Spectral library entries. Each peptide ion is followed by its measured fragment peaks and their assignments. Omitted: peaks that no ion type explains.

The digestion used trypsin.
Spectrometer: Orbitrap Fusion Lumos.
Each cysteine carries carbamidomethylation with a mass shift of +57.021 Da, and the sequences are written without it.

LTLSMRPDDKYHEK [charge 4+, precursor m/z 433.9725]
Mz 110.071; relInt 0.06; annotation immonium H,
Mz 129.102; relInt 0.08; annotation y1-H2O+,
Mz 130.086; relInt 0.03; annotation y1-NH3+,
Mz 136.075; relInt 0.03; annotation immonium Y,
Mz 147.112; relInt 0.04; annotation y1+,
Mz 173.129; relInt 0.03; annotation int. LS-CO,
Mz 187.144; relInt 0.55; annotation a2+,
Mz 197.128; relInt 0.06; annotation b2-H2O+,
Mz 201.123; relInt 0.02; annotation int. LS,
Mz 215.139; relInt 0.10; annotation b2+,
Mz 258.145; relInt 0.07; annotation y2-H2O+,
Mz 267.109; relInt 0.04; annotation int. HE,
Mz 276.155; relInt 0.08; annotation y2+,
Mz 301.130; relInt 0.04; annotation int. YH,
Mz 375.179; relInt 0.06; annotation int. SMR,
Mz 413.214; relInt 0.09; annotation y3+,
Mz 430.172; relInt 0.02; annotation int. YHE,
Mz 558.265; relInt 0.02; annotation y4-H2O+,
Mz 576.278; relInt 0.05; annotation y4+,
Mz 759.863; relInt 0.04; annotation y12++,
Mz 801.391; relInt 0.02; annotation y6-H2O+,
Mz 819.398; relInt 0.10; annotation y6+,
Mz 1031.473; relInt 0.06; annotation y8+,
Mz 1300.605; relInt 0.03; annotation y10-H2O+,
Mz 1318.616; relInt 0.10; annotation y10+,
Mz 1387.638; relInt 0.21; annotation y11-H2O+,
Mz 1405.650; relInt 1.00; annotation y11+,
Mz 1500.727; relInt 0.04; annotation y12-H2O+
Estimated probability: 99%

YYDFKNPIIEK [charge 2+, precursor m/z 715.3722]
Mz 120.081; relInt 0.04; annotation immonium F,
Mz 129.102; relInt 0.37; annotation y1-H2O+,
Mz 130.086; relInt 0.11; annotation y1-NH3+,
Mz 136.075; relInt 1.00; annotation immonium Y,
Mz 147.113; relInt 0.22; annotation y1+,
Mz 183.149; relInt 0.05; annotation int. PI-CO,
Mz 211.143; relInt 0.06; annotation int. PI,
Mz 212.102; relInt 0.03; annotation int. NP,
Mz 215.138; relInt 0.02; annotation int. IE-CO,
Mz 243.133; relInt 0.03; annotation int. IE,
Mz 258.144; relInt 0.32; annotation y2-H2O+,
Mz 276.152; relInt 0.23; annotation y2+,
Mz 279.096; relInt 0.05; annotation int. YD,
Mz 299.138; relInt 0.77; annotation a2+,
Mz 324.226; relInt 0.06; annotation int. PII,
Mz 325.186; relInt 0.12; annotation int. NPI,
Mz 327.133; relInt 0.16; annotation b2+,
Mz 389.238; relInt 0.22; annotation y3+,
Mz 390.214; relInt 0.03; annotation int. FKN,
Mz 438.268; relInt 0.09; annotation int. NPII,
Mz 442.159; relInt 0.38; annotation b3+,
Mz 453.273; relInt 0.09; annotation int. PIIE,
Mz 502.326; relInt 0.02; annotation y4+,
Mz 505.240; relInt 0.06; annotation int. DFKN,
Mz 561.237; relInt 0.06; annotation a4+,
Mz 589.226; relInt 0.03; annotation b4+,
Mz 599.375; relInt 0.43; annotation y5+,
Mz 695.412; relInt 0.03; annotation y6-H2O+,
Mz 713.419; relInt 0.34; annotation y6+,
Mz 717.323; relInt 0.03; annotation b5+,
Mz 813.357; relInt 0.07; annotation b6-H2O+,
Mz 814.343; relInt 0.07; annotation b6-NH3+,
Mz 831.365; relInt 0.25; annotation b6+,
Mz 841.509; relInt 0.27; annotation y7+,
Mz 900.422; relInt 0.04; annotation a7+,
Mz 911.392; relInt 0.07; annotation b7-NH3+,
Mz 928.422; relInt 0.10; annotation b7+,
Mz 988.580; relInt 0.30; annotation y8+,
Mz 1013.507; relInt 0.09; annotation a8+,
Mz 1023.485; relInt 0.03; annotation b8-H2O+,
Mz 1041.501; relInt 0.11; annotation b8+,
Mz 1103.606; relInt 0.50; annotation y9+,
Mz 1154.584; relInt 0.04; annotation b9+,
Mz 1266.672; relInt 0.16; annotation y10+
Estimated probability: 99%